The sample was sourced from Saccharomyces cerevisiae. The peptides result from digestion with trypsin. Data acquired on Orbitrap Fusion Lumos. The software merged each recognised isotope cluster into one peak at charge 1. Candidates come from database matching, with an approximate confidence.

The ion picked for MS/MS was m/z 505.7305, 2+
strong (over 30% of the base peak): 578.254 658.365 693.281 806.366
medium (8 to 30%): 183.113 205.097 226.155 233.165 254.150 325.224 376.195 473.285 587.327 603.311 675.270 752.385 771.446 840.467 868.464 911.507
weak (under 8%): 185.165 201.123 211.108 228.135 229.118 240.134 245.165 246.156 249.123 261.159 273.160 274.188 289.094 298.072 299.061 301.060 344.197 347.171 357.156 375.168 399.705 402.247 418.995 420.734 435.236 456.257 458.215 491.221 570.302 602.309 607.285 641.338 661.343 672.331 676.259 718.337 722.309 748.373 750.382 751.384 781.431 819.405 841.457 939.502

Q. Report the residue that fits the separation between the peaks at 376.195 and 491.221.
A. The distance between the peaks is 115.026, which fits the residue mass of aspartate (D), 115.027.

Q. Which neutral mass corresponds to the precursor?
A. 1009.446 Da, from (m/z − 1.00728) × 2.

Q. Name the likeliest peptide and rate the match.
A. GFIDSDSNR (99%)

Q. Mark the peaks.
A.
b2	205.097
y3	376.195
y4	491.221
y5	578.254
y6-H2O	675.270
y6-NH3	676.259
y6	693.281
y7	806.366

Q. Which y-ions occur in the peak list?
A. y3, y4, y5, y6 and y7.

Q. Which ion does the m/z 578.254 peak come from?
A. The ion y5 accounts for m/z 578.254: the last 5 residues (SDSNR), charge 1+.

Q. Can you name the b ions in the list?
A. b2.

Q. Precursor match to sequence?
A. theoretical_mz=505.7305; error=0.0 ppm.